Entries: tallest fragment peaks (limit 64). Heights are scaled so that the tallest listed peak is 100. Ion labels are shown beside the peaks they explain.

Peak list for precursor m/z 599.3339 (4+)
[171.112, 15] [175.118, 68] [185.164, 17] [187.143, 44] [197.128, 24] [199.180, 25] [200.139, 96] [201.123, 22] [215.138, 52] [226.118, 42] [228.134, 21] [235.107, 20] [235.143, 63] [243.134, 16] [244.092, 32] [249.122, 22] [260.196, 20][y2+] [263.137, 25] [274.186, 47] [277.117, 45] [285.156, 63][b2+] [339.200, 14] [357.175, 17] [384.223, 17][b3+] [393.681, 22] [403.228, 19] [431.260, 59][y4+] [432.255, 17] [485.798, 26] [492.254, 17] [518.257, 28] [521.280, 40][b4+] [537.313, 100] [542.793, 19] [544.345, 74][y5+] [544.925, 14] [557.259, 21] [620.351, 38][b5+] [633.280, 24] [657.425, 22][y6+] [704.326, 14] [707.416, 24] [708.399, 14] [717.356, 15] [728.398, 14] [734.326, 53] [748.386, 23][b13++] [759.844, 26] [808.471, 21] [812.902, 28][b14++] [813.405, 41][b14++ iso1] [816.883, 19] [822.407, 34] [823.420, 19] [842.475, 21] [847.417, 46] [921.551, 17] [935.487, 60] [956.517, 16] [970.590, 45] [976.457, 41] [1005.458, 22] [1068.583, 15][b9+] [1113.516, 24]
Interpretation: (+57.02)-VQVHVPTLHPNTDELIIGNIK, 70%
Measured neutral mass: 2393.306 Da

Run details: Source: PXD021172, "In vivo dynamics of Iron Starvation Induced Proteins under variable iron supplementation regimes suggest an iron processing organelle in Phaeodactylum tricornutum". Sample organism: Phaeodactylum tricornutum. Sample conditions: material: cells. Proteolysis was carried out with trypsin. MS/MS acquired on Q Exactive Plus.